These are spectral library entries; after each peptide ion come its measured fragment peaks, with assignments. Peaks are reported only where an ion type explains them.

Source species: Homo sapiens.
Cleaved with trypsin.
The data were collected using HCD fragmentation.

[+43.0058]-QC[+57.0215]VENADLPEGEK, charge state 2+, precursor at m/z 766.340
1360.604	20 y12
1200.572	22 y11
1101.504	51 y10
1083.486	9 y10-18
972.461	33 y9
858.421	19 y8
787.382	27 y7
745.290	16 b6
728.263	8 b6-17
672.357	40 y6
559.271	100 y5
431.169	18 b3
413.165	8 internal PEGE
389.148	12 internal C[+57.0215]VE
333.175	21 y3
332.102	51 b2
316.112	7 internal EGE
315.074	15 b2-17
260.106	12 internal C[+57.0215]V
232.111	13 internal C[+57.0215]V-28
229.117	7 internal VE
201.123	10 internal VE-28
172.071	68 b1
147.112	24 y1
144.077	19 a1
133.043	13 imm(C(cam))
130.086	8 y1-17
129.102	13 y1-18
101.071	17 imm(Q)
Estimated confidence: 99%

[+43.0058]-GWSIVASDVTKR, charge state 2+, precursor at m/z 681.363
1075.608	32 y10
1058.583	2 y10-17
1057.600	2 y10-18
988.576	27 y9
970.569	3 y9-18
875.492	100 y8
858.467	5 y8-17
857.479	3 y8-18
776.424	75 y7
759.399	2 y7-17
758.411	3 y7-18
705.387	31 y6
688.360	2 y6-17
618.355	7 y5
586.295	3 b5
538.305	2 y10^2
503.328	25 y4
487.229	7 b4
469.218	30 b4-18
438.250	5 y8^2
404.261	4 y3
388.716	2 y7^2
387.234	3 y3-17
374.145	28 b3
373.171	2 internal VASD
356.134	62 b3-18
346.150	6 a3
303.213	3 y2
300.191	3 internal SIV
287.113	29 b2
274.118	2 internal WS
259.119	2 a2
256.107	3 internal WS-18
230.149	2 internal TK
201.123	7 internal SI
175.119	16 y1
173.128	7 internal SI-28
159.091	38 imm(W)
Estimated confidence: 99%

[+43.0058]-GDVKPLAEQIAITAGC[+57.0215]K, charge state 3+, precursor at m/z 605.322
981.509	20 b9
853.446	13 b8
833.458	23 y8
724.395	27 b7
720.372	73 y7
653.359	16 b6
649.335	42 y6
536.250	50 y5
435.202	27 y4
410.275	16 internal KPLA
364.162	29 y3
315.130	13 b3
307.143	16 y2
287.135	9 a3
282.182	12 internal PLA
147.113	27 y1
130.086	11 y1-17
129.102	100 y1-18
102.055	34 imm(E)
101.071	29 imm(Q)
Estimated confidence: 99%